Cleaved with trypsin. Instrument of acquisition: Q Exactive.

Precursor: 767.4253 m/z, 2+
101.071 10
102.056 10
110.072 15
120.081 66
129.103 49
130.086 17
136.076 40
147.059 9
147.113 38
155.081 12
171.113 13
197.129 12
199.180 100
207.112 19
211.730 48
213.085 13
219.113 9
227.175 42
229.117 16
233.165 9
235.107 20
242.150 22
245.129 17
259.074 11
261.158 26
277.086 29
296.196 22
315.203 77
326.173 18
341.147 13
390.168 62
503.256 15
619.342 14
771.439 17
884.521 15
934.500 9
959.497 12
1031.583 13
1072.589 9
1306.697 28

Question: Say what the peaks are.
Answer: y3 (315.203); F immonium (120.081); b3 (390.168); y1-H2O (129.103); y1 (147.113); b2 (277.086); AGI internal (242.150); b3-CH4SO (326.173); y9 (771.439); y1-NH3 (130.086); b4 (503.256); y10 (884.521); y11 (1031.583); b2-CH4SO (213.085); b2-H2O (259.074); E immonium (102.056)

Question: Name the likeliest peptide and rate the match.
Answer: M[Oxidation]ELLFLGTGAGIPAK (fairly confident)

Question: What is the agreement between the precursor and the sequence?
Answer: The mass error is +5.7 ppm, as the calculated m/z is 767.4209.